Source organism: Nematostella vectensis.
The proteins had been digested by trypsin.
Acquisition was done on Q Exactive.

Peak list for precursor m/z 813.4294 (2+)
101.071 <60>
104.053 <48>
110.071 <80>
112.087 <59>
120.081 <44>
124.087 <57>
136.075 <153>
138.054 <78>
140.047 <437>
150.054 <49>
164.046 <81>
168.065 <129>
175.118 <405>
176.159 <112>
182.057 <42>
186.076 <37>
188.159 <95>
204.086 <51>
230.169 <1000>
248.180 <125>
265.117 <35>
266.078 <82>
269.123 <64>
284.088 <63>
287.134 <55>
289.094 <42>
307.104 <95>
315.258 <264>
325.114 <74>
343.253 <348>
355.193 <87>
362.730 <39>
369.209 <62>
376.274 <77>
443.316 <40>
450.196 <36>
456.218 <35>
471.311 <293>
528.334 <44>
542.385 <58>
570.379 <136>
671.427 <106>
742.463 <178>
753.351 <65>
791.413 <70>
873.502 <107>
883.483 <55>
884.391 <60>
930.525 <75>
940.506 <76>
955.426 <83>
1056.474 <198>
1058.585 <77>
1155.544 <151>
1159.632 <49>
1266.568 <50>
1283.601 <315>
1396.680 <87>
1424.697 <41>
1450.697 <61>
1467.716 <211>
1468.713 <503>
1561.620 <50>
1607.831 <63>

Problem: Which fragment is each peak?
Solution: Imm-Q (101.07), Imm-M (104.05), Imm-R-NH3 (112.09), Imm-Y (136.08), y1 (175.12), intact tag (230.17), internal TY (265.12), y2-NH3 (287.13), a1 (315.26), b1 (343.25), a2 (443.32), y3-NH3 (450.20), b2 (471.31), a3 (542.39), b3 (570.38), b4 (671.43), b5 (742.46), y6 (753.35), b6 (873.50), y7 (884.39), b7 (930.53), y8 (955.43), y9 (1056.47), b8 (1058.59), y10 (1155.54), b9 (1159.63), y11-NH3 (1266.57), y11 (1283.60)

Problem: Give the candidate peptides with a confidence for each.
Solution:
- (+229.16)-IQVTAMGQTYER (confidence 0.99)

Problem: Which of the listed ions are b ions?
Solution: b1, b2, b3, b4, b5, b6, b7, b8 and b9.

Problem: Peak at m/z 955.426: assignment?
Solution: The ion y8 gives the peak at m/z 955.426; it corresponds to the last 8 residues (AMGQTYER), charge 1+.

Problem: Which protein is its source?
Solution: NACHT domain-containing protein (NEMVEDRAFT_v1g217272, A7STJ6), residues 6 to 17.

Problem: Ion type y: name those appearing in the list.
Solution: y1, y6, y7, y8, y9, y10 and y11.